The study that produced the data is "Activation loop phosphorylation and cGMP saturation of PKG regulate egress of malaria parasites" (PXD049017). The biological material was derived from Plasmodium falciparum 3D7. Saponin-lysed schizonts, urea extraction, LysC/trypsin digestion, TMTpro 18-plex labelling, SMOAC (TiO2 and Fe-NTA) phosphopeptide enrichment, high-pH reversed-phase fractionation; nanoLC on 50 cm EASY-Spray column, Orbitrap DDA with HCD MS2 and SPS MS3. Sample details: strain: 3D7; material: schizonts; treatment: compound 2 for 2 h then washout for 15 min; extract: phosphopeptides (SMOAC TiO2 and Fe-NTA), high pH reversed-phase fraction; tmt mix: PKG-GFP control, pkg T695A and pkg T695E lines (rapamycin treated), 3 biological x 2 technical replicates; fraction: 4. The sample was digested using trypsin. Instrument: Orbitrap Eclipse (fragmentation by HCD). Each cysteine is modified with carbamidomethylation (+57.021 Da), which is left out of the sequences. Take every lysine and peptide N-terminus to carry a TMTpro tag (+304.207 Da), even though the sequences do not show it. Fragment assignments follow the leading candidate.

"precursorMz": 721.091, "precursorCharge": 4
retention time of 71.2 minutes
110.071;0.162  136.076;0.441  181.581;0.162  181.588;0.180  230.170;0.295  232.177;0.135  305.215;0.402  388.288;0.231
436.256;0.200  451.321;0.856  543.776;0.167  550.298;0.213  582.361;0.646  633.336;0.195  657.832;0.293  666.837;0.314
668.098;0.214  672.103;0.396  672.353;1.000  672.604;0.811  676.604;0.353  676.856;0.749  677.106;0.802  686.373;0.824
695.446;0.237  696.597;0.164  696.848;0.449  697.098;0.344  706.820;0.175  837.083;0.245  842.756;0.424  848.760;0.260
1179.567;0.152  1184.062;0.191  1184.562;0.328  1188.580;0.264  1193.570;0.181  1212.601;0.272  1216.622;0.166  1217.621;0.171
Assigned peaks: 451.32 -> y1 +K; 582.36 -> y2 +M; 695.45 -> y3 +L; 686.37 -> y8++; 436.26 -> b1 +M; 550.30 -> b2 +N; 633.34 -> b3-H3PO4; 706.82 -> b9-H3PO4++; 696.60 -> prec-H3PO4++++; 136.08 -> imm(Y); 305.22 -> tag ion; 696.85 -> prec-H3PO4++++ isotope; 697.10 -> prec-H3PO4++++ 2nd isotope
ID: MNT[+79.9663]NNRS[+79.9663]IDERNNYLMK (confidence 0.85); anything else (confidence 0.15)
Modifications: phosphorylation on T3 and phosphorylation on S7; Elemental formula: C101[13C]14H193N31[15N]4O42P2S2; Matched intensity: 37%; Protein match: Acyl-CoA synthetase (PF3D7_1238800, Q8I535); Residues: 333-349; Observed mass: 2880.335 Da; Order not fixed by the main ion series: T3-D9, E10-Y14